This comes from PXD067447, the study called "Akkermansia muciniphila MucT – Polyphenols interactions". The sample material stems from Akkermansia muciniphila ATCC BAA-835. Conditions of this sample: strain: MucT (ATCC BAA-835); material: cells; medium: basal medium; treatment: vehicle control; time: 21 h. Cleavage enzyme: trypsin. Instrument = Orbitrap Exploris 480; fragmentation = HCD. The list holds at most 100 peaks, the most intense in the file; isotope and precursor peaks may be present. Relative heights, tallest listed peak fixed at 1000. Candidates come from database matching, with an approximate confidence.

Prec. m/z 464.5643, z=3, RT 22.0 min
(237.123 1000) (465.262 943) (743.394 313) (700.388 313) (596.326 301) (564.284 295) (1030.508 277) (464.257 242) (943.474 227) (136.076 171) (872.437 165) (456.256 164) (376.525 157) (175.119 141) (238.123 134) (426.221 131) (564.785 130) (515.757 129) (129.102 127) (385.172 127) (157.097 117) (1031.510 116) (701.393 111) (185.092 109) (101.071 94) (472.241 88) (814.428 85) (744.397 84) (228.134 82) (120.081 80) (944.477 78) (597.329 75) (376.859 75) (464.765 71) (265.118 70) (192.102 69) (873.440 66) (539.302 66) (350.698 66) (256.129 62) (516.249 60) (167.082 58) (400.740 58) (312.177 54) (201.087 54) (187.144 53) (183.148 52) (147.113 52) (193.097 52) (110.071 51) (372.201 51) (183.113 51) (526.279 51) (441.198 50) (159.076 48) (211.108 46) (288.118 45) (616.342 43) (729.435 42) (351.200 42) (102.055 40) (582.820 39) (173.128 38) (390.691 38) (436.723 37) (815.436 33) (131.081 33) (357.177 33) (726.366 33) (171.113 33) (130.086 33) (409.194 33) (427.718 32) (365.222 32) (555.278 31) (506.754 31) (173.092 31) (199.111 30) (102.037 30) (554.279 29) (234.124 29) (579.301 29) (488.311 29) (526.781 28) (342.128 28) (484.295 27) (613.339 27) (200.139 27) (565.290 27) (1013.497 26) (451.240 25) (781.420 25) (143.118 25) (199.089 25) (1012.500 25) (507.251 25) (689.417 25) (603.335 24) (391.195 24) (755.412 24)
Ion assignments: 175.119 is y1, 312.177 is y2, 426.221 is y3, 539.302 is y4, 596.326 is y5, 743.394 is y6, 372.201 is y6^2, 872.437 is y7, 436.723 is y7^2, 943.474 is y8, 472.241 is y8^2, 1030.508 is y9, 515.757 is y9^2, 564.284 is y10^2, 376.525 is y10^3, 265.118 is b2, 409.194 is y3-NH3, 579.301 is y5-NH3, 726.366 is y6-NH3, 427.718 is y7-H2O^2, 1012.500 is y9-H2O, 506.754 is y9-H2O^2, 555.278 is y10-H2O^2, 237.123 is a2, 131.081 is internal SA-CO, 143.118 is internal GL-CO, 157.097 is internal PS-CO, 159.076 is internal SA, 167.082 is internal PS-H2O, 171.113 is internal GL, 173.092 is internal AE-CO, 185.092 is internal PS, 200.139 is internal LN-CO, 201.087 is internal AE, 228.134 is internal LN, 256.129 is internal PSA, 288.118 is internal SAE, 385.172 is internal PSAE, 102.055 is E immonium, 110.071 is H immonium, 120.081 is F immonium, 136.076 is Y immonium, 376.859 is y10^3 M+1, 507.251 is y9-H2O^2 M+1, 564.785 is y10^2 M+1, 565.290 is y10^2 M+2, 597.329 is y5 M+1, 744.397 is y6 M+1, 873.440 is y7 M+1, 944.477 is y8 M+1, 1013.497 is y9-H2O M+1, 1031.510 is y9 M+1
Likeliest peptide: TYPSAEFGLNHR
ID confidence: near certain
Other candidates: nothing close
Mods: none; Theoretical neutral mass: 1390.6630 Da